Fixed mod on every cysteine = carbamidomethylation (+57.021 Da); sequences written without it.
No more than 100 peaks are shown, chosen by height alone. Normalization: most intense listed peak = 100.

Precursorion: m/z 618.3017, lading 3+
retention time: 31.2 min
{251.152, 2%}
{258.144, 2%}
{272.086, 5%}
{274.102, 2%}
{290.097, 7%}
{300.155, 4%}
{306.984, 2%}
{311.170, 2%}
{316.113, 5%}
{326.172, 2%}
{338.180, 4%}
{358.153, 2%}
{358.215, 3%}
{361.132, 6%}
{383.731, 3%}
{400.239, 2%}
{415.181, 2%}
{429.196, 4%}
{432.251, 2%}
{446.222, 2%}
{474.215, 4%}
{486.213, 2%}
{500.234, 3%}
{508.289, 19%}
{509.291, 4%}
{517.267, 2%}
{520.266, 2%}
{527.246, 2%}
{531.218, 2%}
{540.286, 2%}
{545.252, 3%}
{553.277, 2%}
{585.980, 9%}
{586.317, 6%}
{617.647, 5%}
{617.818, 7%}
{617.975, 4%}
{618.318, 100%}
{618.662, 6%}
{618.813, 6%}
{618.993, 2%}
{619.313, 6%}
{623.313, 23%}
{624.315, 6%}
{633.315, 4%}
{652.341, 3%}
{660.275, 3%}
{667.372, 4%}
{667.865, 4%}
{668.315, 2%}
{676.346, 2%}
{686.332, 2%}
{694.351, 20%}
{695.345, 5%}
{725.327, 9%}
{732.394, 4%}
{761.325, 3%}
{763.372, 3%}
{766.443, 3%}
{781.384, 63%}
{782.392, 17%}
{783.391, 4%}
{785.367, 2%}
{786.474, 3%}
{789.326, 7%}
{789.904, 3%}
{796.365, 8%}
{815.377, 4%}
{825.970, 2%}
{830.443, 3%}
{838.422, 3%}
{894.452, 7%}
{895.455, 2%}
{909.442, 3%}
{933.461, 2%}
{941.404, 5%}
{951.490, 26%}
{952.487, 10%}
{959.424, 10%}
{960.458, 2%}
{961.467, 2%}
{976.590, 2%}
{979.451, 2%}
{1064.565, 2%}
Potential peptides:
* SSDALADELGISADGLYR, firm, 99%
Calculated mass: 1851.8850 Da | Error: -1.0 ppm | Backbone bonds with an ion: 13 of 17 | Source protein: O-methyltransferase family protein (MXAN_2296, Q1DA06) | Observed mass: 1851.883 Da
Marked peaks:
y7: 781.38
y9: 951.49
y5: 623.31
y6: 694.35
y4: 508.29
y7 13C: 782.39
y9 13C: 952.49
b10: 959.42
y8: 894.45
b8: 789.33
b3: 290.10
b4: 361.13
y5 13C: 624.32
b3-18: 272.09
int. ADE: 316.11
b10-18: 941.40
y4 13C: 509.29
y7 13C2: 783.39
int. LADE: 429.20
int. DAL: 300.16
y2: 338.18
b5: 474.22
b6: 545.25
b7: 660.28
y7-18: 763.37
a8: 761.33
y8 13C: 895.46
y10: 1064.57
int. DELG: 415.18
b6-18: 527.25
int. GIS: 258.14
y9-18: 933.46
int. SDA: 274.10
y6-18: 676.35
a5: 446.22

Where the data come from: Biological source: Myxococcus xanthus DK 1622. Experimental condition: strain: DK1622 background; material: cells. enzyme=trypsin. Mass spectrometer Orbitrap Exploris 480, fragmentation HCD.